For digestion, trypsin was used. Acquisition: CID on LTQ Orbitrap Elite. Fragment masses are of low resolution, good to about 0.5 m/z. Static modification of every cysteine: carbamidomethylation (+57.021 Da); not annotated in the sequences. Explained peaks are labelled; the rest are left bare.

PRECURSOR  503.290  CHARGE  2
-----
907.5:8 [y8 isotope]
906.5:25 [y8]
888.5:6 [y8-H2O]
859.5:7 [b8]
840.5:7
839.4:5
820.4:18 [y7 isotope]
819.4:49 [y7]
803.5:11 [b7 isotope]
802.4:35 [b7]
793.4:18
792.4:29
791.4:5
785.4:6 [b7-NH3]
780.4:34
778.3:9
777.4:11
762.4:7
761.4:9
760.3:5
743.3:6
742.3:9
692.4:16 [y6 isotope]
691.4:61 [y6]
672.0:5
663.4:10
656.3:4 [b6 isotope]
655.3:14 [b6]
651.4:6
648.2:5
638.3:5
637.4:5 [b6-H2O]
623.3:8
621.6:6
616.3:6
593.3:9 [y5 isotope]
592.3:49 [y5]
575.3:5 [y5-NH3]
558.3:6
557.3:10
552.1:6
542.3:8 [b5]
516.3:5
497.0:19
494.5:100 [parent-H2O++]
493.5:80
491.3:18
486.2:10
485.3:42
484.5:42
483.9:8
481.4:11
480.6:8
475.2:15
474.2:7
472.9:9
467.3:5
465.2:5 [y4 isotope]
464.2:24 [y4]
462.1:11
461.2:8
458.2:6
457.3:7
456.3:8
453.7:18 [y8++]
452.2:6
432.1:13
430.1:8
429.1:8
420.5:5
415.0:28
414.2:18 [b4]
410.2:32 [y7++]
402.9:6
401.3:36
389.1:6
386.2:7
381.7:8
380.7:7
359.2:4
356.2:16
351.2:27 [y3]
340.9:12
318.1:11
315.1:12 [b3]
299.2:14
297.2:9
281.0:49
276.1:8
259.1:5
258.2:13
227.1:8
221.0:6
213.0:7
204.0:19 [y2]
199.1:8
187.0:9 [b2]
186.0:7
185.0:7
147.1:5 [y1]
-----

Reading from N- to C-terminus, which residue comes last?
Lysine, K.

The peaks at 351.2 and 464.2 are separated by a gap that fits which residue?
The gap equals 113.0 and corresponds to leucine or isoleucine (L/I), which has a residue mass of 113.1.

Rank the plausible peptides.
1) VSQVQLFGK - 99%

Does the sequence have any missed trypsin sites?
Zero missed sites.

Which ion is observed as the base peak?
Ion parent-H2O++ is the peak at m/z 494.5: the whole peptide after loss of water.

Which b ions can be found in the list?
b2, b3, b4, b5, b6, b7 and b8.